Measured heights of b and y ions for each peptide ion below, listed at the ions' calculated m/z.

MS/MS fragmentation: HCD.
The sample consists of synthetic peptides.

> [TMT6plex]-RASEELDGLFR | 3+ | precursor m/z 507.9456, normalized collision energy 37
	mz[175.119]=53 (y1)
	mz[193.639]=10 (b1++)
	mz[229.158]=3 (b2++)
	mz[272.674]=5 (b3++)
	mz[322.187]=14 (y2)
	mz[337.195]=21 (b4++)
	mz[386.271]=2 (b1)
	mz[401.716]=43 (b5++)
	mz[435.271]=6 (y3)
	mz[458.258]=11 (b6++)
	mz[492.293]=100 (y4)
	mz[515.772]=69 (b7++)
	mz[544.283]=65 (b8++)
	mz[600.825]=16 (b9++)
	mz[607.320]=53 (y5)
	mz[673.383]=4 (b4)
	mz[674.359]=6 (b10++)
	mz[720.404]=24 (y6)
	mz[802.426]=11 (b5)
	mz[849.446]=12 (y7)
	mz[915.510]=2 (b6)
	mz[978.489]=3 (y8)
	mz[1030.537]=6 (b7)
	mz[1065.521]=4 (y9)
	mz[1087.558]=16 (b8)
	mz[1136.558]=3 (y10)
	mz[1200.642]=2 (b9)

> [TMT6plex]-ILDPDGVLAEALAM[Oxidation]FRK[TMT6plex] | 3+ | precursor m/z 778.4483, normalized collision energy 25
	mz[343.254]=18 (b1)
	mz[456.338]=6 (b2)
	mz[541.323]=12 (y7++)
	mz[571.365]=100 (b3)
	mz[775.950]=29 (y12++)
	mz[783.445]=12 (b5)
	mz[881.990]=100 (y14++)
	mz[939.535]=12 (b7)
	mz[996.045]=18 (y16++)

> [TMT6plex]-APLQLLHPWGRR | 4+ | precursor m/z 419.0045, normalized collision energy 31
	mz[175.119]=14 (y1)
	mz[270.149]=5 (y6+++)
	mz[287.664]=1 (y4++)
	mz[301.207]=100 (b1)
	mz[336.190]=32 (y5++)
	mz[345.538]=1 (y8+++)
	mz[388.242]=2 (y3)
	mz[398.260]=12 (b2)
	mz[404.720]=25 (y6++)
	mz[461.262]=30 (y7++)
	mz[511.344]=44 (b3)
	mz[517.804]=52 (y8++)
	mz[574.321]=9 (y4)
	mz[581.833]=26 (y9++)
	mz[638.375]=3 (y10++)
	mz[639.403]=21 (b4)
	mz[671.374]=21 (y5)
	mz[752.487]=5 (b5)
	mz[808.432]=1 (y6)
	mz[865.571]=2 (b6)

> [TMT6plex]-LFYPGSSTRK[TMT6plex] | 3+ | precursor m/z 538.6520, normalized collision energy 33
	mz[317.216]=7 (y3++)
	mz[343.254]=57 (b1)
	mz[360.732]=7 (y4++)
	mz[376.276]=69 (y1)
	mz[481.285]=53 (y7++)
	mz[490.323]=70 (b2)
	mz[562.817]=33 (y8++)
	mz[619.840]=13 (b9++)
	mz[636.351]=67 (y9++)
	mz[653.386]=100 (b3)
	mz[807.460]=21 (b5)
	mz[894.492]=11 (b6)
	mz[961.563]=30 (y7)
	mz[1124.626]=6 (y8)

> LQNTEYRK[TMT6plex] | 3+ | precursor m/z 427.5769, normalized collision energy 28
	mz[242.150]=7 (b2)
	mz[348.224]=8 (y3++)
	mz[376.276]=1 (y1)
	mz[412.745]=2 (y4++)
	mz[463.269]=7 (y5++)
	mz[520.290]=100 (y6++)
	mz[584.320]=43 (y7++)

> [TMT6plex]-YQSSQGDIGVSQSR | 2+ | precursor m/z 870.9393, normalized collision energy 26
	mz[175.119]=13 (y1)
	mz[262.151]=3 (y2)
	mz[390.210]=3 (y3)
	mz[393.234]=24 (b1)
	mz[477.242]=9 (y4)
	mz[521.292]=21 (b2)
	mz[576.310]=2 (y5)
	mz[608.324]=9 (b3)
	mz[633.331]=13 (y6)
	mz[695.356]=7 (b4)
	mz[746.416]=100 (y7)
	mz[823.415]=11 (b5)
	mz[880.436]=4 (b6)
	mz[918.464]=8 (y9)
	mz[995.463]=93 (b7)
	mz[1046.522]=4 (y10)
	mz[1108.547]=12 (b8)
	mz[1133.555]=8 (y11)
	mz[1165.569]=8 (b9)
	mz[1220.587]=15 (y12)
	mz[1264.637]=15 (b10)
	mz[1348.645]=15 (y13)
	mz[1351.669]=4 (b11)
	mz[1479.728]=2 (b12)
	mz[1566.760]=3 (b13)

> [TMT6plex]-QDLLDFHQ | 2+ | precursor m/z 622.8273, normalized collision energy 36
	mz[147.076]=6 (y1)
	mz[284.135]=14 (y2)
	mz[358.229]=5 (b1)
	mz[431.204]=4 (y3)
	mz[473.256]=20 (b2)
	mz[546.231]=1 (y4)
	mz[549.793]=1 (b7++)
	mz[586.340]=17 (b3)
	mz[699.424]=10 (b4)
	mz[814.451]=100 (b5)
	mz[961.519]=27 (b6)

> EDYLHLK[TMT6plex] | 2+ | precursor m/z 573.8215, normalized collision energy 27
	mz[245.077]=15 (b2)
	mz[370.255]=28 (y4++)
	mz[376.276]=85 (y1)
	mz[408.140]=43 (b3)
	mz[451.787]=53 (y5++)
	mz[489.360]=100 (y2)
	mz[521.224]=7 (b4)
	mz[626.419]=84 (y3)
	mz[658.283]=32 (b5)
	mz[739.503]=9 (y4)
	mz[771.367]=18 (b6)